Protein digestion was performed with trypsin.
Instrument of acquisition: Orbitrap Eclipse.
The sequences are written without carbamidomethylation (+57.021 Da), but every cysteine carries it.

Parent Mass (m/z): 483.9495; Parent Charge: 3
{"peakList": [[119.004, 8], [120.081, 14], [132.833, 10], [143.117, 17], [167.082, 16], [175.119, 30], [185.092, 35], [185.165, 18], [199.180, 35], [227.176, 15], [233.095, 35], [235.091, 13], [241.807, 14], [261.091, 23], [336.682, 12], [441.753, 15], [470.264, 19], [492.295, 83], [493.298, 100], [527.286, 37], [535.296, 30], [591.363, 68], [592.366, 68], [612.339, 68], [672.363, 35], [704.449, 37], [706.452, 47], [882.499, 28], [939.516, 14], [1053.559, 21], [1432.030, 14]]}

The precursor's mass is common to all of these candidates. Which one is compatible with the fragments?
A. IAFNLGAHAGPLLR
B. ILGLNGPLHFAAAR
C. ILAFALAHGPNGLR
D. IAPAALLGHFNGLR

B, namely ILGLNGPLHFAAAR.

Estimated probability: 0.99
Peak identities: y12(2+) 612.339 | y10(2+) 527.286 | a2 199.180 | y6 672.363 | y1 175.119 | y5 535.296 | y8 882.499 | y10 1053.559 | y9(2+) 470.264 | y8(2+) 441.753 | b2 227.176 | immonium F 120.081 | y9 939.516 | y6(2+) 336.682